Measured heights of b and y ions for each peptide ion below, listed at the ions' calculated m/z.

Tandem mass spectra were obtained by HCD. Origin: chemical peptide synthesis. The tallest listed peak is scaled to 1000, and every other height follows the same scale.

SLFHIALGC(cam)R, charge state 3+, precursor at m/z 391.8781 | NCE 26
175.119:75 y1
196.589:12 y3(2+)
201.123:145 b2
243.129:9 b4(2+)
253.131:21 y4(2+)
299.671:5 b5(2+)
335.150:37 y2
335.190:21 b6(2+)
392.171:705 y3
413.721:539 y7(2+)
485.251:129 b4
487.255:613 y8(2+)
505.255:388 y4
543.797:79 y9(2+)
576.292:844 y5
598.335:69 b5
669.372:120 b6
689.376:1000 y6
826.435:36 y7

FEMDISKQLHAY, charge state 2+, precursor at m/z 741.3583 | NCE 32
182.081:76 y1
253.118:66 y2
277.118:1000 b2
390.177:340 y3
408.159:54 b3
423.727:14 y7(2+)
480.269:50 y8(2+)
503.261:89 y4
523.186:313 b4
537.783:47 y9(2+)
603.303:227 y10(2+)
615.303:167 b10(2+)
631.320:97 y5
636.270:46 b5
650.821:70 b11(2+)
667.824:70 y11(2+)
723.302:23 b6
759.415:130 y6
846.447:449 y7
851.397:19 b7
959.531:166 y8
979.455:90 b8
1074.558:263 y9
1092.539:198 b9
1205.598:283 y10
1229.598:16 b10
1334.641:22 y11

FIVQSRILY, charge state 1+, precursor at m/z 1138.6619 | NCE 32
261.160:427 b2
295.165:32 y2
360.228:231 b3
488.287:256 b4
564.350:108 y4
575.319:106 b5
651.382:163 y5
731.420:1000 b6
779.441:89 y6
844.504:271 b7
878.509:99 y7
957.588:577 b8